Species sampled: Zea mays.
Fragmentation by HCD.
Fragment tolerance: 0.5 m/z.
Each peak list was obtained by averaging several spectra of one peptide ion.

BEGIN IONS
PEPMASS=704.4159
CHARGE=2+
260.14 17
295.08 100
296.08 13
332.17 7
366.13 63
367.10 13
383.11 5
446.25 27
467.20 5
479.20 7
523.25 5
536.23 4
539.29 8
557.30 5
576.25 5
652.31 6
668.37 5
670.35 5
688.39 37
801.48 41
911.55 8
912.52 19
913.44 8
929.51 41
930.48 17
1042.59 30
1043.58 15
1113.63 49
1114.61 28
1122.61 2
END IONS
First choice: FFALQILESVIK - very high, 99%
Modifications: none | Elemental formula: C69H110N14O17 | Bonds covered: 7 of 11 | Residues the ladder does not order: L7-E8, S9-V10, I11-K12
Interpreted peaks: 260.14 is y2, 446.25 is y4, 688.39 is y6, 801.48 is y7, 929.51 is y8, 1042.59 is y9, 1113.63 is y10, 295.08 is b2, 366.13 is b3, 479.20 is b4, 670.35 is y6-H2O, 911.55 is y8-H2O, 912.52 is y8-NH3, 367.10 is b3+i, 913.44 is y8-NH3+i, 930.48 is y8+i, 1043.58 is y9+i, 1114.61 is y10+i